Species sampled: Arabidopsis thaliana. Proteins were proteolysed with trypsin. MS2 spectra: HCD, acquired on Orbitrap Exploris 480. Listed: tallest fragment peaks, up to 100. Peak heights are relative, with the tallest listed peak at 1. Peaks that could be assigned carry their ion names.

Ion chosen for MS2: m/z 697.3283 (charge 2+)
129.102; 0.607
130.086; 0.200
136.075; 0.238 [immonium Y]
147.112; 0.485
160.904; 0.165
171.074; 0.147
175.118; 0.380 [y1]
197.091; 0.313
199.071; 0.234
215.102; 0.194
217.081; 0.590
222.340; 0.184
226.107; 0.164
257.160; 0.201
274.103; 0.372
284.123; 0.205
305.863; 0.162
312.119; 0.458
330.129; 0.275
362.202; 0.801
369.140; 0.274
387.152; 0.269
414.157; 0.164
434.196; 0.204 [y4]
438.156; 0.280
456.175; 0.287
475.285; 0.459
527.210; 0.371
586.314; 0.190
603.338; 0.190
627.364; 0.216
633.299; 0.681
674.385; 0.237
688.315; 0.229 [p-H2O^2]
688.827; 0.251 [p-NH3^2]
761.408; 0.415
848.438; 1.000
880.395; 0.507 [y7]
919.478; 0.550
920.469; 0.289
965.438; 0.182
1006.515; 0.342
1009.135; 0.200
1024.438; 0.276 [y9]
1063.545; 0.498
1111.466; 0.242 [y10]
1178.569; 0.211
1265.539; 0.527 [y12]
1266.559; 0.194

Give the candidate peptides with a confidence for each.
KGPSGSPWYGSDR
Probability: 0.99
Other candidates: -

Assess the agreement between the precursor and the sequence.
The calculated m/z equals 697.3284; accordingly, the error equals -0.1 ppm.

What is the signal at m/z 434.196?
You are looking at y4 at m/z 434.196, which corresponds to the last 4 residues (GSDR), charge 1+.

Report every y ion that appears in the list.
y1, y4, y7, y9, y10 and y12.